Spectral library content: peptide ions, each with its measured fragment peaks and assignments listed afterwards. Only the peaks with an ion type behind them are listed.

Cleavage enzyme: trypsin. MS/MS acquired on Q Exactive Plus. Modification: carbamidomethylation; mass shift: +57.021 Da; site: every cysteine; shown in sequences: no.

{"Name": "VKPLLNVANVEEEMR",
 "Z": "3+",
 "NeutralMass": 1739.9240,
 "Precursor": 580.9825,
 "mzs": [175.118, 186.086, 186.123, 211.142, 214.118, 228.133, 228.169, 289.131, 306.158, 324.227, 324.706, 333.220, 382.754, 435.200, 438.268, 537.336, 546.229, 564.242, 608.374, 648.406, 665.433, 675.270, 693.284, 747.474, 757.390, 764.497, 792.352, 835.536, 889.367, 906.392, 949.582, 960.408, 977.428, 1190.550],
 "intensities": [191, 38, 185, 185, 91, 39, 201, 43, 317, 141, 43, 36, 77, 186, 154, 206, 79, 526, 47, 146, 226, 134, 1000, 46, 40, 205, 356, 102, 101, 702, 211, 98, 279, 86],
 "ann": ["y1", "int(AN)", "int(NV-CO)", "b2-NH3", "int(NV)", "int(LN)", "b2", "y2-NH3", "y2", "int(PLL)", "b6-NH3²⁺", "b6²⁺", "b7²⁺", "y3", "int(PLLN)", "int(PLLNV)", "y4-H2O", "y4", "int(PLLNVA)", "b6-NH3", "b6", "y5-H2O", "y5", "b7-NH3", "y13²⁺", "b7", "y6", "b8", "y7-NH3", "y7", "b9", "y8-NH3", "y8", "y10"]}
Est. probability: 0.98

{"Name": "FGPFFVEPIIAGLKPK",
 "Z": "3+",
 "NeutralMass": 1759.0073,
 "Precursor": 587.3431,
 "mzs": [127.086, 129.102, 155.082, 157.134, 177.102, 183.149, 185.128, 205.097, 211.144, 217.133, 219.149, 226.155, 229.118, 242.149, 244.165, 245.129, 247.144, 267.148, 295.145, 302.149, 307.205, 355.233, 363.748, 372.260, 376.188, 392.195, 421.222, 449.220, 452.285, 468.814, 485.343, 491.265, 519.315, 519.648, 524.333, 542.366, 582.872, 596.287, 613.403, 620.308, 656.405, 695.355, 717.360, 726.486, 729.941, 730.440, 806.977, 824.395, 839.574, 921.444, 936.625, 1034.540, 1065.663, 1164.734],
 "intensities": [35, 542, 62, 69, 137, 274, 70, 111, 128, 263, 132, 75, 67, 86, 272, 186, 88, 42, 69, 151, 144, 72, 161, 111, 78, 145, 144, 119, 39, 251, 70, 97, 104, 110, 134, 656, 72, 158, 1000, 352, 149, 126, 82, 704, 112, 115, 93, 263, 81, 70, 496, 146, 174, 91],
 "ann": ["int(GP-CO)", "y1-H2O", "int(GP)", "int(IA-CO)", "a2", "int(PI-CO)", "int(IA)", "b2", "int(PI)", "int(PF-CO)", "int(FV-CO)", "y2-H2O", "int(VE)", "int(IAG)", "y2", "int(PF)", "int(FV)", "int(FF-CO)", "int(FF)", "b3", "y6²⁺", "y3-NH3", "y7²⁺", "y3", "int(FVE)", "int(PFF)", "a4", "b4", "int(PIIAG)", "y9²⁺", "y4", "int(PFFV)", "y14³⁺", "y14³⁺ iso1", "y10-H2O²⁺", "y5", "y11²⁺", "b5", "y6", "int(PFFVE)", "y12²⁺", "b6", "int(PFFVEP)", "y7", "y13²⁺", "y13²⁺ iso1", "y15²⁺", "b7", "y8", "b8", "y9", "b9", "y10", "y11"]}
Est. probability: 0.99

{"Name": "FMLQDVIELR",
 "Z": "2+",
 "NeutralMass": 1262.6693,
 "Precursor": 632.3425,
 "mzs": [120.081, 175.118, 242.149, 251.121, 279.115, 288.202, 357.177, 392.198, 417.244, 427.741, 530.331, 629.398, 744.424, 855.453, 872.480, 985.567, 1116.594],
 "intensities": [458, 179, 185, 1000, 779, 271, 63, 124, 167, 79, 267, 293, 787, 79, 615, 700, 58],
 "ann": ["immonium F", "y1", "int(LQ)", "a2", "b2", "y2", "int(LQD)", "b3", "y3", "y7-H2O²⁺", "y4", "y5", "y6", "y7-NH3", "y7", "y8", "y9"]}
Est. probability: 0.99

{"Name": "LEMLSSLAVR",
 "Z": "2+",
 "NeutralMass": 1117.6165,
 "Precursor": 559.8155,
 "mzs": [84.045, 86.097, 102.055, 104.053, 173.128, 175.119, 201.123, 215.139, 217.137, 233.095, 243.134, 245.132, 257.161, 261.089, 274.188, 345.224, 356.162, 374.173, 458.308, 545.341, 632.372, 745.456, 858.481, 859.463, 876.497, 987.521, 1005.541],
 "intensities": [43, 939, 67, 142, 15, 105, 36, 688, 163, 14, 1000, 83, 15, 17, 36, 114, 37, 182, 65, 203, 870, 526, 18, 14, 858, 33, 114],
 "ann": ["immonium E-H2O", "immonium L/I", "immonium E", "immonium M", "int(LS-CO)", "y1", "int(LS)", "a2", "int(ML-CO)", "int(EM-CO)", "b2", "int(ML)", "y2-NH3", "int(EM)", "y2", "y3", "b3-H2O", "b3", "y4", "y5", "y6", "y7", "y8-H2O", "y8-NH3", "y8", "y9-H2O", "y9"]}
Est. probability: 0.99